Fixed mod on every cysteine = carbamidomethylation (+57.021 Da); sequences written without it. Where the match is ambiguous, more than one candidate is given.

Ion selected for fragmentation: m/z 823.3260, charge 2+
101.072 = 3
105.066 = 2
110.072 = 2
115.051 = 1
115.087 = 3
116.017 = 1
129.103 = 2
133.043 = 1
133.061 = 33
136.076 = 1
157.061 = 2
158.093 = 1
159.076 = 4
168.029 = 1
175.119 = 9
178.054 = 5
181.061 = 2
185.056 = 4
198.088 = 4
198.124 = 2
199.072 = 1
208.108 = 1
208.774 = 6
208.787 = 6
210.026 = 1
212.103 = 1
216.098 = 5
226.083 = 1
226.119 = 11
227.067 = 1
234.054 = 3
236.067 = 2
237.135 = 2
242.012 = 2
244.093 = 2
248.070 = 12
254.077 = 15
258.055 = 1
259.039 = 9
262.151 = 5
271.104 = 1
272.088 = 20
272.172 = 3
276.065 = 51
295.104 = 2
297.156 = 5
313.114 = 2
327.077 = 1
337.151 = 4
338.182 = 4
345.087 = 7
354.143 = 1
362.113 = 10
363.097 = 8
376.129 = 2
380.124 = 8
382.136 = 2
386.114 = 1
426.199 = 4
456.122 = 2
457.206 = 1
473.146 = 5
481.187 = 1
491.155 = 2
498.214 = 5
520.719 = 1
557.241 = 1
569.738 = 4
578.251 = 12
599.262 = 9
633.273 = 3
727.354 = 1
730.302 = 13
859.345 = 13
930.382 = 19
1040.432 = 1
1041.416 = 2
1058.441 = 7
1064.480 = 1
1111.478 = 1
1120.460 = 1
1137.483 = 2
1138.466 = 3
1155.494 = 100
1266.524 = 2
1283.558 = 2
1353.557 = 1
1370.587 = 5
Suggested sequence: DCSQPQAEMTCYR
Estimated probability: 99%
Chemical formula: C64H100N20O25S3 | Calculated mass: 1644.6331 Da | Mass error: +2.7 ppm | Explained intensity: 65% | Measured neutral mass: 1644.637 Da | Stretches of unproven order: D1-C2
Peaks accounted for: 175.119 = y1; 338.182 = y2; 498.214 = y3; 599.262 = y4; 730.302 = y5; 859.345 = y6; 930.382 = y7; 1058.441 = y8; 1155.494 = y9; 578.251 = y9++; 1283.558 = y10; 1370.587 = y11; 276.065 = b2; 363.097 = b3; 491.155 = b4; 158.093 = y1-NH3; 481.187 = y3-NH3; 1040.432 = y8-H2O; 1041.416 = y8-NH3; 520.719 = y8-H2O++; 1137.483 = y9-H2O; 1138.466 = y9-NH3; 569.738 = y9-NH3++; 1266.524 = y10-NH3; 633.273 = y10-H2O++; 1353.557 = y11-NH3; 258.055 = b2-H2O; 345.087 = b3-H2O; 473.146 = b4-H2O; 248.070 = a2; 198.088 = internal-SQ-H2O; 198.124 = internal-QP-CO; 216.098 = internal-SQ; 226.119 = internal-QP; 297.156 = internal-PQA; 376.129 = internal-CSQ; 426.199 = internal-PQAE; 557.241 = internal-PQAEM; 101.072 = imm Q; 133.043 = imm C(cam); 136.076 = imm Y

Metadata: The sample is from Macrostomum lignano. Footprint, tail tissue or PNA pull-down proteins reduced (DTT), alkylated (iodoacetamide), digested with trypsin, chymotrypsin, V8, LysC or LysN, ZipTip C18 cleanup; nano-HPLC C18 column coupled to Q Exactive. Sample conditions: strain: DV1; material: tail tissue; extract: deglycosylated. Digestion of the proteins employed trypsin. Instrument used: Q Exactive. Fragmentation used: HCD.